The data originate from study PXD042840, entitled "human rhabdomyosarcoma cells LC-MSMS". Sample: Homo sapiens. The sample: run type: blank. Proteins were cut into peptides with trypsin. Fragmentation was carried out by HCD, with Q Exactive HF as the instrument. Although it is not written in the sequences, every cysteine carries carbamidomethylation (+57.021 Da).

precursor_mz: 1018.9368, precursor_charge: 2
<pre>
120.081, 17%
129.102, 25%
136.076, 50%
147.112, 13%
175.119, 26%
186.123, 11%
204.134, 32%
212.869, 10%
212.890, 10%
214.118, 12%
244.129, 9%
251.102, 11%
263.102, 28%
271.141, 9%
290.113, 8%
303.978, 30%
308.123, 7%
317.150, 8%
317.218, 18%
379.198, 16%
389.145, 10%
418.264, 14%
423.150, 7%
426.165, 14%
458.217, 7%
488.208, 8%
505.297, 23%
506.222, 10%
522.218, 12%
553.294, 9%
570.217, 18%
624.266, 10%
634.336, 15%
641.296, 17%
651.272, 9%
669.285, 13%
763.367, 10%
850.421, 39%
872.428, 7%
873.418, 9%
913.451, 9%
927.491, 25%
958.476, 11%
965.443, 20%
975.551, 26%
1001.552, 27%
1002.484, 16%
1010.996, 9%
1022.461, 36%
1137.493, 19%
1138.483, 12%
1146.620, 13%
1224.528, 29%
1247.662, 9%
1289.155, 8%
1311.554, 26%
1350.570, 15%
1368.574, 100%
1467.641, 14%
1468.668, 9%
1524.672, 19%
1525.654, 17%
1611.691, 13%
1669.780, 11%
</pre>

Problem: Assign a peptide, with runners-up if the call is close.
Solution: FDYSGVGSSDGN(deam)SEESTLGK
Confidence: 98%

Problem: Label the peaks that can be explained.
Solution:
120.081	Imm-F
129.102	y1-H2O
136.076	Imm-Y
147.112	y1
186.123	y2-H2O
204.134	y2
214.118	int(GVG)
244.129	int(SGV)
251.102	int(YS)
263.102	b2
290.113	int(YSG-H2O)
308.123	int(YSG)
317.218	y3
418.264	y4
423.150	int(DYSG)
426.165	b3
505.297	y5
570.217	b5
634.336	y6
641.296	a6
651.272	b6-H2O
669.285	b6
850.421	y8
965.443	y9
1022.461	y10
1137.493	y11
1224.528	y12
1311.554	y13
1350.570	y14-H2O
1368.574	y14
1467.641	y15
1524.672	y16
1611.691	y17

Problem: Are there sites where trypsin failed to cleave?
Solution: Missed cleavages: none.